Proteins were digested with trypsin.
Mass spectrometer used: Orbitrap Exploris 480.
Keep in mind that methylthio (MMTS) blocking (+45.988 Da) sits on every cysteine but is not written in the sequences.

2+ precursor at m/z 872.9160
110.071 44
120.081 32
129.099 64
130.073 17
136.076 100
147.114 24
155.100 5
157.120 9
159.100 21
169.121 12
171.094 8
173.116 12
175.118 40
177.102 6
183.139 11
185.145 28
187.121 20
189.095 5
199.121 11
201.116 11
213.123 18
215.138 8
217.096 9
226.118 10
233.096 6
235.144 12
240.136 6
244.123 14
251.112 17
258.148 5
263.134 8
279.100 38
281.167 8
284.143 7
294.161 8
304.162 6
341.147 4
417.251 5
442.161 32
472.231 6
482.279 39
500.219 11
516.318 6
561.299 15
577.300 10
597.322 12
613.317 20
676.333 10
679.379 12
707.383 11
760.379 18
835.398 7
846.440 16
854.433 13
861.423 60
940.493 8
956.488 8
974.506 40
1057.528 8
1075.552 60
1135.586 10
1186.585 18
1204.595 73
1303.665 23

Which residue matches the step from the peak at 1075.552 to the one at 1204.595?
Gap of 129.043 observed, consistent with residue mass 129.043 for glutamate (E).

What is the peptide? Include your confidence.
* YDYVETITYDGLHR	0.99

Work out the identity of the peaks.
- 136.076: immonium Y
- 1204.595: y10+
- 1075.552: y9+
- 861.423: y7+
- 110.071: immonium H
- 175.118: y1+
- 974.506: y8+
- 482.279: y4+
- 279.100: b2+
- 442.161: b3+
- 1303.665: y11+
- 1186.585: y10-H2O+
- 760.379: y6+
- 215.138: int(TI)
- 956.488: y8-H2O+

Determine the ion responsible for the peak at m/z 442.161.
That's b3+ at m/z 442.161, in other words the first 3 residues (YDY), charge 1+.